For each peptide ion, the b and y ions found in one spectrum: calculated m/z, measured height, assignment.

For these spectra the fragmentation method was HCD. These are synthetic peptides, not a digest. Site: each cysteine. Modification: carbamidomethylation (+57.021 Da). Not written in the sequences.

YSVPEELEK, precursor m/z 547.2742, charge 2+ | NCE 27
147.113 [109] y1
251.103 [1893] b2
276.155 [80] y2
350.171 [147] b3
372.692 [1289] y6^2
389.239 [193] y3
422.227 [1027] y7^2
518.282 [207] y4
647.325 [213] y5
744.377 [10000] y6
843.446 [1732] y7
930.478 [1244] y8
947.436 [21] b8

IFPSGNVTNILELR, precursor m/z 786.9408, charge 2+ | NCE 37
175.119 [2007] y1
261.160 [1182] b2
288.203 [4099] y2
417.246 [1378] y3
530.330 [2561] y4
643.414 [1462] y5
656.865 [1968] y12^2
730.399 [352] y13^2
757.457 [3176] y6
858.504 [10000] y7
957.573 [2920] y8
1071.616 [1649] y9
1128.637 [5464] y10
1215.669 [8267] y11
1312.722 [7461] y12

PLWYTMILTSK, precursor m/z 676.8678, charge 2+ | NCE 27
147.113 [226] y1
211.144 [5146] b2
234.145 [536] y2
335.193 [847] y3
397.223 [2202] b3
397.228 [2202] y7^2
448.277 [904] y4
560.287 [721] b4
561.361 [547] y5
571.799 [363] y9^2
628.341 [133] y10^2
661.334 [251] b5
692.401 [914] y6
792.375 [383] b6
793.449 [2856] y7
905.459 [394] b7
956.512 [4910] y8
1018.543 [231] b8
1119.591 [56] b9
1142.591 [10000] y9
1255.676 [1755] y10